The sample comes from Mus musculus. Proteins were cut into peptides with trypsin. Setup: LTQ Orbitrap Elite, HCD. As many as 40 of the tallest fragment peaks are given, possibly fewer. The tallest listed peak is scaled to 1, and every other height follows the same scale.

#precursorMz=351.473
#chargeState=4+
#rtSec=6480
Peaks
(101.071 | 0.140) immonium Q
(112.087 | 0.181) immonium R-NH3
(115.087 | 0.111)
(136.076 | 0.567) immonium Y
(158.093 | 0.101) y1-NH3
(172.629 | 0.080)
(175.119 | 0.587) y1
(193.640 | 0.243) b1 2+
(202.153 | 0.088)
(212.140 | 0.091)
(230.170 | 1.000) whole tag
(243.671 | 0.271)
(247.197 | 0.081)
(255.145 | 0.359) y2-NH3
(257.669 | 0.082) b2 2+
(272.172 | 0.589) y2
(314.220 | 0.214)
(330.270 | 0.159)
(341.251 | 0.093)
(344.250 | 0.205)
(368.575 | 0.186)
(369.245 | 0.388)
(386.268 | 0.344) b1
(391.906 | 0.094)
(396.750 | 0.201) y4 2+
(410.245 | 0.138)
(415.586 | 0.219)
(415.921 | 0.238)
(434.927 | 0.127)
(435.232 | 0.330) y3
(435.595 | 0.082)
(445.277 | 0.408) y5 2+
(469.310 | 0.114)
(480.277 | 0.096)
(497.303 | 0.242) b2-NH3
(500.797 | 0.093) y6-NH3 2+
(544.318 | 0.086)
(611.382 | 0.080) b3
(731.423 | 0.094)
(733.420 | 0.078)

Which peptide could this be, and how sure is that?
[+229.1629]-RQPK[+229.1629]YPR
Assignment confidence: near certain, 99%
Other possibilities: -

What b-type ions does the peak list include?
b1, b2 and b3.

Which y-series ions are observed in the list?
y1, y2, y3, y4 and y5.

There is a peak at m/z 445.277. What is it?
Assignment for m/z 445.277: y5 2+, i.e. the last 5 residues (PKYPR), charge 2+.

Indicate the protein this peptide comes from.
Large ribosomal subunit protein uL23 (Rpl23a, P62751), residues 56 to 62.